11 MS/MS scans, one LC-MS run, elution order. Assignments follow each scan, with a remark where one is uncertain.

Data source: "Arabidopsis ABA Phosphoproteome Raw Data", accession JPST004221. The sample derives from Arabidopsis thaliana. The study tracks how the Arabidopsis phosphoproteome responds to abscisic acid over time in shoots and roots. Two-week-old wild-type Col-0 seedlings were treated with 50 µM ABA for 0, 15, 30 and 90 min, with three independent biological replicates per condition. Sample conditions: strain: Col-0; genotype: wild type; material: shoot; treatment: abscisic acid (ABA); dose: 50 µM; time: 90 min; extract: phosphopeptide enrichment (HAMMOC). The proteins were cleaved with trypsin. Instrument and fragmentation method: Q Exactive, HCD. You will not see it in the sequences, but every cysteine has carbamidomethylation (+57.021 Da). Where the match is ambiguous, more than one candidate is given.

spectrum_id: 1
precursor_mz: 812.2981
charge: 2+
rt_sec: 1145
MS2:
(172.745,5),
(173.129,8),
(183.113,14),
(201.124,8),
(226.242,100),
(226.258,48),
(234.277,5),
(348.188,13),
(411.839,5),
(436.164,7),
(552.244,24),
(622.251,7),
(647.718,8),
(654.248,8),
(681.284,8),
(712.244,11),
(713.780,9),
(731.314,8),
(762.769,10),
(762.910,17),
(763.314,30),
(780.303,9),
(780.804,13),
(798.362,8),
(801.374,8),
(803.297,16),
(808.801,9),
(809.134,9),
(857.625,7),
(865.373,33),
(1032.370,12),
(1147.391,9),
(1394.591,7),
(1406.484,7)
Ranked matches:
- VTEM[Oxidation]DS[Phospho]PSEGM[Oxidation]SNK: 0.99
Calculated mass: 1622.5841 Da
Precursor error: -1.5 ppm
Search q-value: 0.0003
Peaks accounted for: y8 = 865.373, p-H3PO4^2 = 763.314, y5 = 552.244, p-H2O^2 = 803.297, b2-H2O = 183.113, y3 = 348.188, p-CH4SO^2 iso1 = 780.804, y9 = 1032.370, y12^2 = 712.244, y13^2 = 762.769, y13-H3PO4^2 = 713.780, y10 = 1147.391, p-CH4SO^2 = 780.303, y8-CH4SO = 801.374, y11^2 = 647.718, y6 = 681.284, b2 = 201.124, a2 = 173.129

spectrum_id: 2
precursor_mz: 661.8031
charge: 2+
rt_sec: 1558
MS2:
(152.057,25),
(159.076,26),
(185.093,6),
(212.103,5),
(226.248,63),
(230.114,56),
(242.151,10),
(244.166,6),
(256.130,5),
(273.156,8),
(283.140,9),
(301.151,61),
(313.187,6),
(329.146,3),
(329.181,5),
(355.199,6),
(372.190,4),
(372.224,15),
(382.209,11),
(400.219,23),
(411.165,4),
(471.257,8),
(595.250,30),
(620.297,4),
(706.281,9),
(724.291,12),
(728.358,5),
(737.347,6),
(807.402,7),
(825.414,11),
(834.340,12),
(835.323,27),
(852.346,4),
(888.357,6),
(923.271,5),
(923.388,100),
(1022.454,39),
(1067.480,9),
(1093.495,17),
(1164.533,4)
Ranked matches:
- SAAAVAQEPSS[Phospho]PK: 0.95
Calculated mass: 1321.5915 Da
Precursor error: +0.1 ppm
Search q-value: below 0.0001
Protein's organism: Arabidopsis thaliana
Peaks accounted for: y8 = 923.388, b4 = 301.151, b3 = 230.114, y9 = 1022.454, y5 = 595.250, y7-NH3 = 835.323, b2 = 159.076, b5 = 400.219, y10 = 1093.495, a5 = 372.224, y7-H2O = 834.340, y6 = 724.291, b9 = 825.414, b5-H2O = 382.209, internal AAV = 242.151, b4-H2O = 283.140, y6-H2O = 706.281, a4 = 273.156, b6 = 471.257, b9-H2O = 807.402, y3-H3PO4 = 313.187, internal PS = 185.093, y2 = 244.166, b8 = 728.358, b3-H2O = 212.103, y11 = 1164.533, y7 = 852.346, y3 = 411.165, internal AQE = 329.146

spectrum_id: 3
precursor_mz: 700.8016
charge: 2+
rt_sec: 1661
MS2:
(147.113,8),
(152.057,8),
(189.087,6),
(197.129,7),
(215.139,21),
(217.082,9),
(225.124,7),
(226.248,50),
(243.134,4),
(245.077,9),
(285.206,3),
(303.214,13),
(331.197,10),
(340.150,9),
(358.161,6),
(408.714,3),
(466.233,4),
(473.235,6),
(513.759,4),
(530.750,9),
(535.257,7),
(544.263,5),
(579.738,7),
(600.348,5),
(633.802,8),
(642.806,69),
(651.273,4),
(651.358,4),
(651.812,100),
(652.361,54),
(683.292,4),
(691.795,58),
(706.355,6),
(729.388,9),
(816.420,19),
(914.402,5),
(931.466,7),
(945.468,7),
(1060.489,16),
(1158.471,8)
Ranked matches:
- ELDESES[Phospho]LDRK: 0.80
- ELDES[Phospho]ESLDRK: 0.20
Peaks accounted for, taking the likeliest candidate: p-H3PO4^2 = 651.812, p-H2O^2 = 691.795, a2 = 215.139, y7-H3PO4 = 816.420, y9-H3PO4 = 1060.489, y2 = 303.214, b3-H2O = 340.150, y9-H3PO4^2 = 530.750, internal ES = 217.082, internal DE = 245.077, y6-H3PO4 = 729.388, y1 = 147.113, y9 = 1158.471, b2-H2O = 225.124, y8-H3PO4 = 945.468, y9^2 = 579.738, y8-H3PO4^2 = 473.235, internal ES-CO = 189.087, b3 = 358.161, y5-H3PO4 = 600.348, y7 = 914.402, b2 = 243.134, y2-H2O = 285.206, y7-H3PO4^2 = 408.714

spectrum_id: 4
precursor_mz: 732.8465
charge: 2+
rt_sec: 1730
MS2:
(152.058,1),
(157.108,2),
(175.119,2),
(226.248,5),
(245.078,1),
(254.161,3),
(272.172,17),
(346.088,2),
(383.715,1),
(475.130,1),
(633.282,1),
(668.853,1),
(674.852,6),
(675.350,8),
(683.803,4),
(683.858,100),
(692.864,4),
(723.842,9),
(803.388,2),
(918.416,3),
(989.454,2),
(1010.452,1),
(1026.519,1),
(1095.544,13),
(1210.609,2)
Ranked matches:
- RPTSSPLSAES[Phospho]PR: 0.85
Calculated mass: 1463.6770 Da
Precursor error: +1.0 ppm
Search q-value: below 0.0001
Peaks accounted for: p-H3PO4^2 = 683.858, y2 = 272.172, b11-H3PO4 = 1095.544, p-H2O^2 = 723.842, y8-H2O = 918.416, b2 = 254.161, y1 = 175.119, y12-H3PO4 = 1210.609, y1-H2O = 157.108, b10 = 1026.519

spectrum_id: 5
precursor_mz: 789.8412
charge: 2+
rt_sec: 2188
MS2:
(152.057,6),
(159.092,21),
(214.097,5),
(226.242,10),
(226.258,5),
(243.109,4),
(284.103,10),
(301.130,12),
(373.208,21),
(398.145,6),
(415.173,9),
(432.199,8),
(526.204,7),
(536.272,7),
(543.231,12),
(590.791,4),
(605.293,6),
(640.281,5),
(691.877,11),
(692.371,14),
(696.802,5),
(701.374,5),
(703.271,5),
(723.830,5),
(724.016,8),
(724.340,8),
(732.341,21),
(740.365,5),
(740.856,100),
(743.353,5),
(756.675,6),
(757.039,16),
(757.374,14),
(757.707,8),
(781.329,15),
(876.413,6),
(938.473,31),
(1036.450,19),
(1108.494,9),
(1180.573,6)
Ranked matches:
- WNNQPVHS[Phospho]YPEK: 0.99
Calculated mass: 1577.6664 Da
Precursor error: +0.9 ppm
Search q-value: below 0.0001
Peaks accounted for: p-H3PO4^2 = 740.856, y8-H3PO4 = 938.473, Imm-W = 159.092, y3 = 373.208, y8 = 1036.450, p-NH3^2 = 781.329, b2 = 301.130, b4 = 543.231, b2-NH3 = 284.103, b3 = 415.173, b9-H3PO4 = 1108.494, y4 = 536.272, b4-NH3 = 526.204, y5-H3PO4 = 605.293, y10-H3PO4 = 1180.573, b7 = 876.413, b3-NH3 = 398.145, y5 = 703.271, y11^2 = 696.802, b5 = 640.281, internal NQ = 243.109, y10-H3PO4^2 = 590.791

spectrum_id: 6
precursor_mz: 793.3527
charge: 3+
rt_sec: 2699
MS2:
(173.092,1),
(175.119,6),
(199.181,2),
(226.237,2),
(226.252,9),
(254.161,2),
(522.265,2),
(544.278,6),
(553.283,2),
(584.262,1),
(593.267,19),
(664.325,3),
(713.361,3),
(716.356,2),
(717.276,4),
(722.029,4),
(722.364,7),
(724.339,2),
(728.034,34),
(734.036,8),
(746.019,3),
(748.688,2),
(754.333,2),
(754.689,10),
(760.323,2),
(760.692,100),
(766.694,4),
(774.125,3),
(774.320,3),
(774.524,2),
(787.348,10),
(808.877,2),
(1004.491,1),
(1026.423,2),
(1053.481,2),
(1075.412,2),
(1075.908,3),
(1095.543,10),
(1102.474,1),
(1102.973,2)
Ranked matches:
- RPTSS[Phospho]PLSAESPRTS[Phospho]SSLSDR: 0.15
- RPTSSPLSAES[Phospho]PRTS[Phospho]SSLSDR: 0.10
- RPTS[Phospho]SPLSAESPRTS[Phospho]SSLSDR: 0.05
Peaks accounted for, taking the likeliest candidate: p-H3PO4^3 = 760.692, y10^2 = 593.267, b11-H3PO4 = 1095.543, p-H2O^3 = 787.348, y1 = 175.119, y10-H3PO4^2 = 544.278, y6 = 664.325, b20^2 iso1 = 1102.973, b2 = 254.161, b20-H3PO4^2 = 1053.481, b15-H3PO4^2 = 808.877, y10-H2O^2 = 584.262, b20^2 = 1102.474

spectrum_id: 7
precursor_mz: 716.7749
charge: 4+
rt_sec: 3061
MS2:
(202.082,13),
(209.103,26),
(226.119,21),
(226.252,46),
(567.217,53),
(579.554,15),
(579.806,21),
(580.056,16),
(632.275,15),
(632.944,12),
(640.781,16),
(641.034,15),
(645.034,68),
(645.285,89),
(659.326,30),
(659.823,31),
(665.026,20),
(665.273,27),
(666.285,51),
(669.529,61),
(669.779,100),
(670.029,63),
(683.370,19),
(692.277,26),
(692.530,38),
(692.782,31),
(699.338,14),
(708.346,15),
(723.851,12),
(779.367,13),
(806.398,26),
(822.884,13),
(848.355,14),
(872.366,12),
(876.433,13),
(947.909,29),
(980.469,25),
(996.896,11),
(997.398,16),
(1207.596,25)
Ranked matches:
- AHNEDVCS[Phospho]ES[Phospho]EEEVIKDEEYHR: 0.90
Calculated mass: 2863.0681 Da
Precursor error: +0.8 ppm
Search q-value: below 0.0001
Peaks accounted for: b5 = 567.217, b6 = 666.285, p-H3PO4^4 iso1 = 692.530, p-H3PO4^4 iso2 = 692.782, y10^2 iso1 = 659.823, y10^2 = 659.326, p-H3PO4^4 = 692.277, b2 = 209.103, y6 = 848.355, y12-H2O^2 = 779.367, y13-H3PO4^2 = 822.884, y11^2 = 723.851

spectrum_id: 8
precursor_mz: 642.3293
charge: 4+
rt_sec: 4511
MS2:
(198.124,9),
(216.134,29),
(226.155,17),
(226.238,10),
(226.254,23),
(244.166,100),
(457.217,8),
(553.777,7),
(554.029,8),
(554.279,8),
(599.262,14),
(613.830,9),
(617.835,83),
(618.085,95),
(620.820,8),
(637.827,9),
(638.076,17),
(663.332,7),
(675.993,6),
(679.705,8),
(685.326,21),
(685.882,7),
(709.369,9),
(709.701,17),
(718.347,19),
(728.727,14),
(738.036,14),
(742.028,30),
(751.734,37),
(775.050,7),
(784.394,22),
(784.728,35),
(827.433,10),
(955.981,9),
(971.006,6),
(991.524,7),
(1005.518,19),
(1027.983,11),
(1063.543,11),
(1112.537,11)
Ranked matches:
- SKS[Phospho]FNLRPADASGRPNFQVAVPK: 0.80
- S[Phospho]KSFNLRPADASGRPNFQVAVPK: 0.10
Peaks accounted for, taking the likeliest candidate: y2 = 244.166, p-H3PO4^4 iso1 = 618.085, p-H3PO4^4 = 617.835, y21^3 iso1 = 784.728, b20^3 = 742.028, b2 = 216.134, y21^3 = 784.394, b18^3 = 685.326, b19^3 = 718.347, p-NH3^4 = 638.076, y2-H2O = 226.155, y20^3 = 728.727, b20^2 = 1112.537, b20-H3PO4^2 = 1063.543, y16^2 = 827.433, b2-H2O = 198.124, p-H2O^4 = 637.827, y19^3 = 679.705, b7^2 = 457.217, y13^2 = 685.882, b21^3 = 775.050

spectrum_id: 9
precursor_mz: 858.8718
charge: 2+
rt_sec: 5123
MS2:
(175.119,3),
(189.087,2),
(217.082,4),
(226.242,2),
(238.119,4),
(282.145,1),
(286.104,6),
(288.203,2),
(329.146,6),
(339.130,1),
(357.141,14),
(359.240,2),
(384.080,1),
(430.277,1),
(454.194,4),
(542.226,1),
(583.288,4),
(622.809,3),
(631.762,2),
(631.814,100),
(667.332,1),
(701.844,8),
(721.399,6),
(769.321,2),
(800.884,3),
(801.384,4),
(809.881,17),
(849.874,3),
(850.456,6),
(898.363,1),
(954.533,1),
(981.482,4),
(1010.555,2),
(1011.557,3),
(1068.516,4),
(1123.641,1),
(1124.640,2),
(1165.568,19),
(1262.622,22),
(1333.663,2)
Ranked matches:
- SES[Phospho]APPSMEGSFAALR: 0.98
Calculated mass: 1715.7226 Da
Precursor error: +3.8 ppm
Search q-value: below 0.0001
Peaks accounted for: y12^2 = 631.814, y12 = 1262.622, y11 = 1165.568, p-H3PO4^2 = 809.881, b4-H3PO4 = 357.141, y14-H3PO4^2 = 701.844, b3-H3PO4 = 286.104, y7 = 721.399, y11^2 = 583.288, b2 = 217.082, y10 = 1068.516, y9 = 981.482, b5-H3PO4 = 454.194, y1 = 175.119, y12-H2O^2 = 622.809, b8-H3PO4 = 769.321, y3 = 359.240, y2 = 288.203, y13 = 1333.663, a2 = 189.087, internal PPS = 282.145, b3 = 384.080, y4 = 430.277, y13^2 = 667.332, internal PPSME = 542.226, b9-H3PO4 = 898.363

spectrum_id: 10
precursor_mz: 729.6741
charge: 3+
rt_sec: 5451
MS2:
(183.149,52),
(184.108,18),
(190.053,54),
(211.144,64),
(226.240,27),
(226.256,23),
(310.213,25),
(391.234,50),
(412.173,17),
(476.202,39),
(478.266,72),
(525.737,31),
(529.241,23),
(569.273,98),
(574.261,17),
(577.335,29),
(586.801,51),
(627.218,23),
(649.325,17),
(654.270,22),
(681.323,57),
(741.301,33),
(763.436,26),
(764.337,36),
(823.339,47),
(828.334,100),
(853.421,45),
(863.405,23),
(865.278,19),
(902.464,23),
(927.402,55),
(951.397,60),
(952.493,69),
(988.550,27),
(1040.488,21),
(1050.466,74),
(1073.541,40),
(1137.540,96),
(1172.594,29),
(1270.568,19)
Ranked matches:
- YPQS[Phospho]APVQVPLVSSAM[Oxidation]M[Oxidation]NR: 0.55
- Y[Phospho]PQSAPVQVPLVSSAM[Oxidation]M[Oxidation]NR: 0.40
Peaks accounted for, taking the likeliest candidate: y7 = 828.334, y10^2 = 569.273, y10 = 1137.540, b9 = 1050.466, b9-H3PO4 = 952.493, internal PL = 211.144, b8 = 951.397, y8 = 927.402, internal PL-CO = 183.149, b7 = 823.339, b8-H3PO4 = 853.421, y10-CH4SO = 1073.541, y7-CH4SO = 764.337, y6 = 741.301, internal VPL = 310.213, y8-CH4SO = 863.405, b5-H3PO4 = 529.241, b5 = 627.218, y5 = 654.270, y9 = 1040.488

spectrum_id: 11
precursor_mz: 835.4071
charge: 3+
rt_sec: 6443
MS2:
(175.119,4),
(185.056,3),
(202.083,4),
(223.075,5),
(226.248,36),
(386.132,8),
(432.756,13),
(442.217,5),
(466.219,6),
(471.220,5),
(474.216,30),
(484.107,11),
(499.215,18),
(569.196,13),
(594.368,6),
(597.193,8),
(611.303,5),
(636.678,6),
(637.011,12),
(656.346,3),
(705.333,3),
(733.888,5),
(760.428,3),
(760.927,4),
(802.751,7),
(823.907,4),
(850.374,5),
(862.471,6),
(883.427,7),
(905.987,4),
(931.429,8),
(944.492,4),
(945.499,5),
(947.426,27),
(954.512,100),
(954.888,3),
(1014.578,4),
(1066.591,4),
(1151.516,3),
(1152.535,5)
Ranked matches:
- SNS[Phospho]DIPSGFNSMPLIPPRPLER: 0.85
Calculated mass: 2503.1931 Da
Precursor error: +2.6 ppm
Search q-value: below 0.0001
Peaks accounted for: y17^2 = 954.512, b5-H3PO4 = 499.215, y7^2 = 432.756, a5 = 569.196, b4 = 484.107, b5 = 597.193, b4-H3PO4 = 386.132, p-H3PO4^3 = 802.751, y10^2 = 594.368, y15^2 = 862.471, y17-H2O^2 = 945.499, y13^2 iso1 = 760.927, b2 = 202.083, y16^2 = 905.987, y1 = 175.119, b2-NH3 = 185.056, y13^2 = 760.428